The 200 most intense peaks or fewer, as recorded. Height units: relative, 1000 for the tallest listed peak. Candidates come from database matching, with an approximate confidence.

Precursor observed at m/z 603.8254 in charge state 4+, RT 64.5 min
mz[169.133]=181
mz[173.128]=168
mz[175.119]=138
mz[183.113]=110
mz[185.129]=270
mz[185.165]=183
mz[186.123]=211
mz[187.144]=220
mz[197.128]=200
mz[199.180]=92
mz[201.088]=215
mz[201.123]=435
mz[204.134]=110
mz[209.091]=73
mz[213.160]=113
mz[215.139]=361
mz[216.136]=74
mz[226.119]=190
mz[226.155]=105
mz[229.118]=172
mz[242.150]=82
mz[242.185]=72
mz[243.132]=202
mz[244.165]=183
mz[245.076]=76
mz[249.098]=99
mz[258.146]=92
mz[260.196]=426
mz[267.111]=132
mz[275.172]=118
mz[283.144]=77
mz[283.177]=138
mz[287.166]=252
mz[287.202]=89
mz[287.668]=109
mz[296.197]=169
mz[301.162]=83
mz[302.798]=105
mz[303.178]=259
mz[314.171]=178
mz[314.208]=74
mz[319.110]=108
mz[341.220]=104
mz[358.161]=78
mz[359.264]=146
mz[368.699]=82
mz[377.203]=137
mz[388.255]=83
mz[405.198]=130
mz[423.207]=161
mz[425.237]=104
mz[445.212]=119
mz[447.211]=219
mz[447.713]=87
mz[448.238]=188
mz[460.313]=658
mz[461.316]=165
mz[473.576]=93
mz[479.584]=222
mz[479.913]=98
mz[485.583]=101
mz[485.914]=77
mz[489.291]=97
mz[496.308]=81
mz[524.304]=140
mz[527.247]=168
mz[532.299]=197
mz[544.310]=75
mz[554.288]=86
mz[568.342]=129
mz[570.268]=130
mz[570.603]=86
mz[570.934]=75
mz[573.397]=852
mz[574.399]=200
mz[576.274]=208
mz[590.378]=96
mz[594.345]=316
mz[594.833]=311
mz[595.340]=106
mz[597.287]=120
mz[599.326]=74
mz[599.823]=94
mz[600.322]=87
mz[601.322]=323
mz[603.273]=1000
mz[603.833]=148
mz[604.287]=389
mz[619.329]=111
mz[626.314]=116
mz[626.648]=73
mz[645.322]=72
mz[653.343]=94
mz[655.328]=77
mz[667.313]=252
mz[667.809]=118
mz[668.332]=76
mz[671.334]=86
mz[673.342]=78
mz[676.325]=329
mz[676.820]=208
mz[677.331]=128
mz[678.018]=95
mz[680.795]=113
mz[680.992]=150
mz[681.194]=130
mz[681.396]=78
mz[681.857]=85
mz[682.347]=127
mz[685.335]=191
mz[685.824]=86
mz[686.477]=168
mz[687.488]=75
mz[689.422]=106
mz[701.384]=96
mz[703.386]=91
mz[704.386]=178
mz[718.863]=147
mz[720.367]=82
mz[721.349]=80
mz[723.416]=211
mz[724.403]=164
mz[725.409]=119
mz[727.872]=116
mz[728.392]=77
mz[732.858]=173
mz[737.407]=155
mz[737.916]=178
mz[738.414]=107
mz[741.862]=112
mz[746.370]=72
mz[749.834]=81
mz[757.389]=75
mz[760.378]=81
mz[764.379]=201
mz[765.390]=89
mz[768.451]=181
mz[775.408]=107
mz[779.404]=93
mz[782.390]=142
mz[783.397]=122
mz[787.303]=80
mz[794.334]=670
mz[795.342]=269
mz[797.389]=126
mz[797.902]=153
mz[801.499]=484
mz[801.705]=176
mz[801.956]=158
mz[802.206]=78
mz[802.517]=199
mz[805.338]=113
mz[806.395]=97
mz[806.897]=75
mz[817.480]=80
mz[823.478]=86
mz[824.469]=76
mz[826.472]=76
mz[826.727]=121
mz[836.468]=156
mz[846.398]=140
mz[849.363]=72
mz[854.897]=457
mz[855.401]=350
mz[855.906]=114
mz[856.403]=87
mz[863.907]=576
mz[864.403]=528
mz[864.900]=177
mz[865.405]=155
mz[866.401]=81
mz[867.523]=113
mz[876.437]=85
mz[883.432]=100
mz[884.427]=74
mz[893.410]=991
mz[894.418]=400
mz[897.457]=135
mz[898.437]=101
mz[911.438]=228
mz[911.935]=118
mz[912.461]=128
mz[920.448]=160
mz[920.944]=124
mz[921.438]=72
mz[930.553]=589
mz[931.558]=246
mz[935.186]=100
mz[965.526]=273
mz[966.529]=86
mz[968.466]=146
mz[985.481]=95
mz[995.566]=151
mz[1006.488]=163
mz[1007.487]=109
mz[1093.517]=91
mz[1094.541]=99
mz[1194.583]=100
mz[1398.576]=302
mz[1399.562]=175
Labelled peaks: [(260.196, "y2 +LK"), (359.264, "y3 +V"), (460.313, "y4 +T"), (573.397, "y5 +I"), (287.202, "y5++"), (686.477, "y6 +I"), (801.499, "y7 +D"), (930.553, "y8 +E"), (544.310, "y15+++"), (267.111, "b2 +EH"), (423.207, "b3 +R"), (619.329, "b5 +PV"), (782.390, "b6 +Y"), (911.438, "b7 +E"), (968.466, "b8 +G"), (685.335, "b12++"), (741.862, "b13++ +I"), (806.395, "b14++ +E"), (863.907, "b15++ +D"), (576.274, "b15+++"), (920.448, "b16++ +I"), (242.185, "y2-H2O"), (249.098, "b2-H2O"), (405.198, "b3-H2O"), (601.322, "b5-H2O"), (301.162, "b5-H2O++"), (764.379, "b6-H2O"), (893.410, "b7-H2O"), (447.211, "b7-H2O++"), (597.287, "b10-H2O++"), (676.325, "b12-H2O++"), (732.858, "b13-H2O++"), (797.389, "b14-H2O++"), (854.897, "b15-H2O++"), (599.326, "p-H2O++++"), (296.197, "internal ITV-H2O"), (314.208, "internal ITV"), (358.161, "internal IED"), (447.713, "b7-H2O++ isotope"), (461.316, "y4 isotope"), (574.399, "y5 isotope"), (783.397, "b6 isotope"), (806.897, "b14++ isotope"), (855.401, "b15-H2O++ isotope"), (855.906, "b15-H2O++ 2nd isotope"), (856.403, "b15-H2O++ 3rd isotope"), (864.403, "b15++ isotope"), (864.900, "b15++ 2nd isotope"), (865.405, "b15++ 3rd isotope"), (894.418, "b7-H2O isotope"), (920.944, "b16++ isotope"), (921.438, "b16++ 2nd isotope"), (931.558, "y8 isotope")]
Proposed sequence: EHRPVYEGKDGTIEDIITVLK (99%)
Mods: none | Precursor mass error: +1.2 ppm | Explained intensity: 37% | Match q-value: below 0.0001 | Organism: Mus musculus | Neutral mass: 2411.272 Da

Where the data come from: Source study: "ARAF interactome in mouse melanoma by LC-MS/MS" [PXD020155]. The sample was prepared from Mus musculus. Sample details: strain: NRAS-mutated mouse melanoma cells; material: cultured melanoma cells; medium: HAM F-12 with 10% fetal bovine serum; extract: anti-ARAF immunoprecipitation, on-bead tryptic digest. The protease used was trypsin. MS/MS on Q Exactive HF-X, fragmentation by HCD.